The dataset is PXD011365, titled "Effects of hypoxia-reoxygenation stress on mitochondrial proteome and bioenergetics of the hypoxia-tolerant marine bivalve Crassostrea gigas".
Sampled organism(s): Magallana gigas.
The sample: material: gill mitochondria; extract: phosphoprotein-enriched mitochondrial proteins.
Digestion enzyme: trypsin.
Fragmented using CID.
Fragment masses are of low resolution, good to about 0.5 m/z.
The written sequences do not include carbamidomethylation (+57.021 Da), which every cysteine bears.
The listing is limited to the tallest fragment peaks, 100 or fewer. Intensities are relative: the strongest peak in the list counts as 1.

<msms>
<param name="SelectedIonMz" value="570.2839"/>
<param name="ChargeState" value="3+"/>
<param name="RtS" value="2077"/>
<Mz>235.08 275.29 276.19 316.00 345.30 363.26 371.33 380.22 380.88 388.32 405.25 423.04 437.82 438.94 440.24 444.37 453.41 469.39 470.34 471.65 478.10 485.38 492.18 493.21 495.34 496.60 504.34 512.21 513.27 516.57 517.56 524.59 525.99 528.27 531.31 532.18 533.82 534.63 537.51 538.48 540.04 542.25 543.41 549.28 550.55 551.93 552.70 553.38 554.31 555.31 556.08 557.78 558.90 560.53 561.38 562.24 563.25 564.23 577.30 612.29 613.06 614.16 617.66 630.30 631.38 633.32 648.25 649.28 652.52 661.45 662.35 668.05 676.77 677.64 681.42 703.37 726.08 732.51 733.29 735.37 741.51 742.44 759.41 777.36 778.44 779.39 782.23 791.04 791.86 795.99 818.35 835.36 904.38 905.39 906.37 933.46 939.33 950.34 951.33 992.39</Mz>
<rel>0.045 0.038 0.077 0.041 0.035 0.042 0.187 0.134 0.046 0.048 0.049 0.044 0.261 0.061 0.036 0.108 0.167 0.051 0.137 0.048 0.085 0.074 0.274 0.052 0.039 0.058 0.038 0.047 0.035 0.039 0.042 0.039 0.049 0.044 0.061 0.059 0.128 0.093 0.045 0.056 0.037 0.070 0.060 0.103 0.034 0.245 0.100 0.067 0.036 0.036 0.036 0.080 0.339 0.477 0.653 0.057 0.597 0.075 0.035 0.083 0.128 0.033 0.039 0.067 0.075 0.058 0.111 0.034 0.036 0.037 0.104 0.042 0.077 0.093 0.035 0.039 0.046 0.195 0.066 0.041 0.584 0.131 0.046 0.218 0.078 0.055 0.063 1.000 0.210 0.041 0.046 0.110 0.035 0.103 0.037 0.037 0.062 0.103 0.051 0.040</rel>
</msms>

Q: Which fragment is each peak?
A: 275.29 y(2), 388.32 y(3), 630.30 y(5), 759.41 y(6), 380.22 y(6)^2, 437.82 y(7)^2, 741.51 y(12)^2, 791.04 y(13)^2, 633.32 b(5), 835.36 b(7), 950.34 b(8), 732.51 y(12)-18^2, 612.29 y(10)^2 or y(5)-18, 951.33 b(8) iso1

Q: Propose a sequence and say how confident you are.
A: KVEEFSDDENQIKK [99%]

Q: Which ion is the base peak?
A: The signal at m/z 791.04 is annotated y(13)^2: the last 13 residues (VEEFSDDENQIKK), charge 2+.